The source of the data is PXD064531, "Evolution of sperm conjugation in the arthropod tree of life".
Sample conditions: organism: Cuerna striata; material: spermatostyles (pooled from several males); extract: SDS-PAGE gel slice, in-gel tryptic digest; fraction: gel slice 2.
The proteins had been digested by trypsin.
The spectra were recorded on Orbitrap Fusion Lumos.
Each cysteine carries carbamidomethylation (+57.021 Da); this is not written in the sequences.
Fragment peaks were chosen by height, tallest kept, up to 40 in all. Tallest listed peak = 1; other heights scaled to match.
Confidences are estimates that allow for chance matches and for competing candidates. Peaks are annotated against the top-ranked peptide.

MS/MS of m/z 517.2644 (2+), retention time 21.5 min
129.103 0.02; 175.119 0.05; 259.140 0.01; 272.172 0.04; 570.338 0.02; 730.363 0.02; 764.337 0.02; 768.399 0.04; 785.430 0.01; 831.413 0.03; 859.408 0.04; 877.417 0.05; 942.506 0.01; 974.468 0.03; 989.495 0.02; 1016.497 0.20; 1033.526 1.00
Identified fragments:
| m/z | ion |
|---|---|
| 175.119 | y1 +R |
| 764.337 | y6 |
| 877.417 | y7 +L |
| 570.338 | b5 |
| 730.363 | b6 +C |
| 859.408 | b7 +E |
| 831.413 | a7 |
| 1033.526 | parent |
Proposed sequence: RLQTACER, good
Modifications: only the fixed ones; Calculated mass: 1032.5135 Da; Bond coverage: 5 of 7; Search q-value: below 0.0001; Neutral mass: 1032.514 Da; Residues the ladder does not order: Q3-A5